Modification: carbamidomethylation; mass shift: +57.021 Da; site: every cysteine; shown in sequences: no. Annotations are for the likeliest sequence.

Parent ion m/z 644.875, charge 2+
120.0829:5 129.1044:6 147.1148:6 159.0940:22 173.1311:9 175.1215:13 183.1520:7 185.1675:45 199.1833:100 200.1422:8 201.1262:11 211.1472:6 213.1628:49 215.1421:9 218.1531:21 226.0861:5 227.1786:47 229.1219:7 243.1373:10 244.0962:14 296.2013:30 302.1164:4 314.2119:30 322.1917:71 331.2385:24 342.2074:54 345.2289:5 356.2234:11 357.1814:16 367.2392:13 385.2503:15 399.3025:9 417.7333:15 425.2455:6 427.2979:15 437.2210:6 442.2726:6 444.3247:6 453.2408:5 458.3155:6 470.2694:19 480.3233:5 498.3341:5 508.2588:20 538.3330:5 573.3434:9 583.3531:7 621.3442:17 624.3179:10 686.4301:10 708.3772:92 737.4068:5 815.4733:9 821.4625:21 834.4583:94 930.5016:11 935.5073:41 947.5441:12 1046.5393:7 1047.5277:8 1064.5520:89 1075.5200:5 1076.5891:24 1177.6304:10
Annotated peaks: 120.0829: imm. F | 175.1215: y1 | 185.1675: a2 | 213.1628: b2 | 314.2119: a3 | 322.1917: y2 | 342.2074: b3 | 417.7333: y7^2 | 624.3179: y5 | 737.4068: y6 | 834.4583: y7 | 947.5441: y8 | 1076.5891: y9
Interpretation: IVELPITSNFR
How sure: confident, 99%
Chemical formula: C59H97N15O17 | Theoretical neutral mass: 1287.7187 Da | Explained intensity: 33% | Backbone bonds with an ion: 7 of 10 | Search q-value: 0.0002 | Species: Brochothrix thermosphacta | Measured neutral mass: 1287.735 Da
Probable co-eluting peptide: IIENISIADFR/2 at m/z 645.87, with 227.1786: b2 | 356.2234: b3 | 437.2210: y3 | 470.2694: b4 | 508.2588: y4 | 583.3531: b5 | 621.3442: y5 | 708.3772: y6 | 821.4625: y7 | 935.5073: y8 | 1064.5520: y9 | 1177.6304: y10

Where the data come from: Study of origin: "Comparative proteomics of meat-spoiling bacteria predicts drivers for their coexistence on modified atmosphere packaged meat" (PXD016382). The sample: material: bacterial cells; medium: meat simulation medium; time: exponential growth phase. Protease for the digest: trypsin. The fragmentation method was HCD, and the measurements were made on Q Exactive HF-X.